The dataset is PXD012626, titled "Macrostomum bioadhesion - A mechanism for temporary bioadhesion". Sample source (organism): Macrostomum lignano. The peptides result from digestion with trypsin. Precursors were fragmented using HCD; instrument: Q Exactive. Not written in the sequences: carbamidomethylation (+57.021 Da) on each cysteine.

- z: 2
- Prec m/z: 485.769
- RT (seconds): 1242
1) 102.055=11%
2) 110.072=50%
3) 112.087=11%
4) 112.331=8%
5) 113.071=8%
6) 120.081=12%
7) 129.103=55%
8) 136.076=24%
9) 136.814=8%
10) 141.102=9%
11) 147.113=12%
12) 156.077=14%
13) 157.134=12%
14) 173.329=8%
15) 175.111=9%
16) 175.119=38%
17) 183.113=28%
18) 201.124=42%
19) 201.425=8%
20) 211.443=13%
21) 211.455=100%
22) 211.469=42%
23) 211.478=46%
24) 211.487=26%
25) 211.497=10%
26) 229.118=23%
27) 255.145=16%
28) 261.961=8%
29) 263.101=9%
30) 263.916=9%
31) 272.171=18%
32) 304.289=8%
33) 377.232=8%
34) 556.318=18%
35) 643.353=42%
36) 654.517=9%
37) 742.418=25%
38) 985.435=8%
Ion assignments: y1 +R (175.119) | y2 +P (272.171) | y5 +GVQ (556.318) | y6 +S (643.353) | y7 +V (742.418) | b2 +EV (229.118) | y2-NH3 (255.145) | a1 (102.055) | a2 (201.124) | immonium R-NH3 (112.087)
Plausible peptides:
#1 EVVSGVQPR	very high
Mods: none
Calculated mass: 969.5243 Da
Explained intensity: 30%
Cleavages seen: 5 of 8
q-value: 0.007
Residues whose order the peaks leave open: E1-V2, G5-Q7